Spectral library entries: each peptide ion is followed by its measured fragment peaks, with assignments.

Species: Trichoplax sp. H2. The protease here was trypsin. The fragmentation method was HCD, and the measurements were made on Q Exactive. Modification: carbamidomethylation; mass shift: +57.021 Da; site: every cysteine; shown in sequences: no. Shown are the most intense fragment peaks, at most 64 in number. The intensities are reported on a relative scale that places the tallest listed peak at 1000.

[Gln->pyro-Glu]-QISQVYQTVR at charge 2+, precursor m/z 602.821
    84.045	189 "a1"
    84.081	260
    86.097	1000 "imm L/I"
    87.056	47
    88.039	48
    96.755	114
    101.071	206 "imm Q"
    102.055	112
    105.066	94
    110.071	43
    120.081	638
    129.066	130
    129.102	417
    130.086	164
    133.043	185
    136.076	244 "imm Y"
    147.113	319
    159.091	85
    165.102	92
    173.128	49
    175.119	343 "y1"
    183.113	53
    187.144	51
    189.102	57
    197.128	153 "a2"
    198.088	190
    199.071	44
    199.181	91
    200.138	45
    201.123	390
    204.134	92
    215.139	45
    216.098	296
    228.133	132
    229.118	146
    246.125	42
    259.074	116
    260.196	98
    270.145	45
    272.070	90
    276.133	42
    280.111	300
    282.107	122
    308.105	48
    311.171	93 "internal ISQ-H2O"
    312.155	105 "b3"
    315.166	45 "internal SQV"
    329.183	50 "internal ISQ"
    363.185	46
    375.236	254 "y3"
    422.203	115 "b4-H2O"
    440.213	111 "b4"
    462.230	49
    479.760	49
    503.292	112 "y4"
    539.286	52 "b5"
    589.279	119
    666.356	487 "y5"
    701.430	89
    749.355	42
    765.425	238 "y6"
    848.463	52
    876.436	56
    896.422	51
Estimated probability: 99%